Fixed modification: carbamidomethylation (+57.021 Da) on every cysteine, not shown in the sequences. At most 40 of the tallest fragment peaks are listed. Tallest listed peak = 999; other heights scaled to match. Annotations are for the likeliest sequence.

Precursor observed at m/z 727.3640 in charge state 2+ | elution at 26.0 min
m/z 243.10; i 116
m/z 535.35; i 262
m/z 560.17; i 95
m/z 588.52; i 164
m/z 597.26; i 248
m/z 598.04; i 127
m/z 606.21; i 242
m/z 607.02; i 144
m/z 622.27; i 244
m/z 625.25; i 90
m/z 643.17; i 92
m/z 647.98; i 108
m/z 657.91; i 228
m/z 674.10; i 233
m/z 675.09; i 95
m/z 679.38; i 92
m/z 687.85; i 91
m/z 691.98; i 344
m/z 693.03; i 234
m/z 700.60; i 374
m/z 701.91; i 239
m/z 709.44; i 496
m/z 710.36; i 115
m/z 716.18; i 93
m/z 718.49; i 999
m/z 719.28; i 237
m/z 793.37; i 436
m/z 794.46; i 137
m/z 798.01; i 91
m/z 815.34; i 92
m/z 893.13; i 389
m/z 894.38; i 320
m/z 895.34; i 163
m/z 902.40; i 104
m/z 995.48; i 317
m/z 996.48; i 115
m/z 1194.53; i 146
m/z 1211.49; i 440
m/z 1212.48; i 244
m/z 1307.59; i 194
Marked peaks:
535.35: y4+
622.27: y5+
793.37: y7+
995.48: y9+
1211.49: y11+
606.21: y11++
243.10: b2+
560.17: b5+
1194.53: b11+
1307.59: b12+
643.17: b6-H2O+
815.34: b8-NH3+
902.40: b9-NH3+
718.49: precursor-H2O++
794.46: y7+ M+1
996.48: y9+ M+1
1212.48: y11+ M+1
First choice: LESETTGNSFQIK, 0.99
PTMs: none | Monoisotopic mass: 1452.7096 Da | Precursor mass error: +2.6 ppm | Matched intensity: 48% | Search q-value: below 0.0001 | Taxon: Eubacterium limosum | Measured neutral mass: 1452.713 Da

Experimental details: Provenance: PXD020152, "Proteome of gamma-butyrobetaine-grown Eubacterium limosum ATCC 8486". Origin (species): Eubacterium limosum. Sample conditions: strain: ATCC 8486; genome: CP019962.1; material: cells; treatment: gamma-butyrobetaine as growth substrate; dose: 50 mM; medium: defined anaerobic low salt medium. Proteins were proteolysed with trypsin. These spectra were measured on Orbitrap Fusion. Fragment masses are of low resolution, good to about 0.5 m/z.